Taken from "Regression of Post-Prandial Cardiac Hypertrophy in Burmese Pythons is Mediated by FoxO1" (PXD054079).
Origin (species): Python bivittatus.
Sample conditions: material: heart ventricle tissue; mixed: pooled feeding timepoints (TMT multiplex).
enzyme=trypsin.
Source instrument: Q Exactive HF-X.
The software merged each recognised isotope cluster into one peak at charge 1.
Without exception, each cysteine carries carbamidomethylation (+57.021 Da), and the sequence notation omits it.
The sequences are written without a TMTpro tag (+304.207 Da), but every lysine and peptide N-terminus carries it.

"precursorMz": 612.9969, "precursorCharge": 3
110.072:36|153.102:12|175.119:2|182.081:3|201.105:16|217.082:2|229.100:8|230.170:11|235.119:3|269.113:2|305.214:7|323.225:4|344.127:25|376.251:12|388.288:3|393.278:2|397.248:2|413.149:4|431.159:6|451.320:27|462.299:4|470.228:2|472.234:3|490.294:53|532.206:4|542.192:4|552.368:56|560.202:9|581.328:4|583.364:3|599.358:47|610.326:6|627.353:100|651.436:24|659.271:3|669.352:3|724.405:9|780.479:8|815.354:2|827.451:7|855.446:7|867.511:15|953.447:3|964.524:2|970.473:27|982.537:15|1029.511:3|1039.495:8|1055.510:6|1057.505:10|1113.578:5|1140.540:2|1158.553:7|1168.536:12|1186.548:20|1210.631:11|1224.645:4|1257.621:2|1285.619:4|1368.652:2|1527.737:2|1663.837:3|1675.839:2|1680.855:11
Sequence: ANHPMDSEVTK (high, 99%)
PTMs: only the fixed ones | Theoretical neutral mass: 1835.9697 Da | Mass error: -0.4 ppm | Intensity explained: 86% | Bond coverage: 10 of 10 | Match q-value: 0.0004 | Organism: Python bivittatus | Observed mass: 1835.969 Da | Residues the ladder does not order: none
Annotation: [(451.320, "y1"), (552.368, "y2"), (651.436, "y3"), (780.479, "y4"), (867.511, "y5"), (982.537, "y6"), (1113.578, "y7"), (1210.631, "y8"), (376.251, "b1"), (490.294, "b2"), (627.353, "b3"), (724.405, "b4"), (855.446, "b5"), (970.473, "b6"), (1057.505, "b7"), (1186.548, "b8"), (1285.619, "b9"), (964.524, "y6-H2O"), (610.326, "b3-NH3"), (953.447, "b6-NH3"), (1039.495, "b7-H2O"), (1168.536, "b8-H2O"), (1368.652, "b10-H2O"), (462.299, "a2"), (599.358, "a3"), (827.451, "a5"), (1029.511, "a7"), (1158.553, "a8"), (1257.621, "a9"), (201.105, "int(PM-CO)"), (217.082, "int(SE)"), (229.100, "int(PM)"), (235.119, "int(HP)"), (344.127, "int(PMD)"), (431.159, "int(PMDS)"), (560.202, "int(PMDSE)"), (659.271, "int(PMDSEV)"), (110.072, "H immonium"), (305.214, "cleaved tag")]